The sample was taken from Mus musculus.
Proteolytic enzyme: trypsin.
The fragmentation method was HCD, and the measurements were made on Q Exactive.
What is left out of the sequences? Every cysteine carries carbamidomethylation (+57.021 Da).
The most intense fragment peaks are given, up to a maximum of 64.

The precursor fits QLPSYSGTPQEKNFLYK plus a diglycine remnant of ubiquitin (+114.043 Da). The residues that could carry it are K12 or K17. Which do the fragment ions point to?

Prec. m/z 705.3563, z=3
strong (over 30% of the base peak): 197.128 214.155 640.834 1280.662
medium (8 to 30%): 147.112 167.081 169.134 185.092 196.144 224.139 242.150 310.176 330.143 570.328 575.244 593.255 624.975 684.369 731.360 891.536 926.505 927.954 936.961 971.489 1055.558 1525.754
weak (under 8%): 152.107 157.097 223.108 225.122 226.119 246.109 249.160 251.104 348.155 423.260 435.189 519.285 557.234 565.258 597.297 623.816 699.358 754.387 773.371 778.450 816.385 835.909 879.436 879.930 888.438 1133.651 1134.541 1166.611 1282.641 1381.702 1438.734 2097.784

y1+ at 147.112, y2+ at 310.176 and y4+ at 570.328: consistent with K12, not with K17. The modification lies on K12, hence QLPSYSGTPQEK[+114.0429]NFLYK.

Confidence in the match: almost certain
Fragment annotation:
y1+ 147.11
internal-PS-CO 157.10
internal-PS-H2O 167.08
internal-PS 185.09
a2+ 214.16
internal-SY-CO 223.11
b2-H2O+ 224.14
b2-NH3+ 225.12
internal-PQ 226.12
b2+ 242.15
internal-SGT 246.11
internal-SY 251.10
y2+ 310.18
internal-PSY-H2O 330.14
internal-PSY 348.16
y3+ 423.26
internal-PSYS 435.19
y4+ 570.33
internal-PSYSGT 593.26
internal-PQEK[+114.0429] 597.30
y15+++ 624.98
y9++ 640.83
y5+ 684.37
precursor-H2O+++ 699.36
y12-H2O++ 754.39
b8-H2O+ 816.39
y13-H2O++ 835.91
y14-H2O++ 879.44
y14-NH3++ 879.93
y14++ 888.44
y6+ 926.51
y15-H2O++ 927.95
y15++ 936.96
y7+ 1055.56
y9+ 1280.66
y10+ 1381.70
y11+ 1438.73
y12+ 1525.75